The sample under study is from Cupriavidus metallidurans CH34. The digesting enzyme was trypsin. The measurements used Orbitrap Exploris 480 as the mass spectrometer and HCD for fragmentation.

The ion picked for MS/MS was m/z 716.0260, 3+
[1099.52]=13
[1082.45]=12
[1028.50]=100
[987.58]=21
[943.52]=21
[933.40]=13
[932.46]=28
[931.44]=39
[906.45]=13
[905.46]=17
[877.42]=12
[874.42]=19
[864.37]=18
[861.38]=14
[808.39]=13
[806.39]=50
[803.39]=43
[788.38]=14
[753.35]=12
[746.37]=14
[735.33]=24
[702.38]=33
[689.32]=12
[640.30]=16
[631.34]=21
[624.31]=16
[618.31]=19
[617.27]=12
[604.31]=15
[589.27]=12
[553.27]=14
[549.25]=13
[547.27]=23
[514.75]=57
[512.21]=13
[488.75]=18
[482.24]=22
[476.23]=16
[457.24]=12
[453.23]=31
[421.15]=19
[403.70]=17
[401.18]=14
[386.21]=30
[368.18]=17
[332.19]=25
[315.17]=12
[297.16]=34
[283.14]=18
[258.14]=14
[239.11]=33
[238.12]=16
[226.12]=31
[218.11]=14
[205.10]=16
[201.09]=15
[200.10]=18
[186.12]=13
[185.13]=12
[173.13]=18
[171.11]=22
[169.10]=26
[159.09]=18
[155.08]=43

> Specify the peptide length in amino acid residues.
Number of residues: 25.

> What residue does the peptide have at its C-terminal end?
K, that is, lysine.

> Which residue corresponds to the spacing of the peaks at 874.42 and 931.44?
A difference of 57.02 is observed; it matches glycine (G), residue mass 57.02.

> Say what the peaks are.
476.23 = y4, 547.27 = y5, 618.31 = y6, 746.37 = y8, 803.39 = y9, 874.42 = y10, 931.44 = y11, 1028.50 = y12, 514.75 = y12++, 1099.52 = y13, 205.10 = b2, 604.31 = b7, 806.39 = b9, 905.46 = b10, 258.14 = y2-H2O, 788.38 = b9-H2O, 200.10 = int(GAA), 226.12 = int(APG), 283.14 = int(PGAG), 297.16 = int(AAPG), 315.17 = int(GVSA)

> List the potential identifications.
FGVSAAAMAVAAAPGAGGAAAAEEK
Conf.: confident, 99%

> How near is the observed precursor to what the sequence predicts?
Theoretical m/z 716.0248; mass error +1.7 ppm.

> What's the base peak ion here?
For m/z 1028.50, the assignment is y12: the last 12 residues (PGAGGAAAAEEK), charge 1+.

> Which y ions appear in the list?
y4, y5, y6, y8, y9, y10, y11, y12 and y13.

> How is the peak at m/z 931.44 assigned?
The peak at m/z 931.44 comes from y11, that is, the last 11 residues (GAGGAAAAEEK), charge 1+.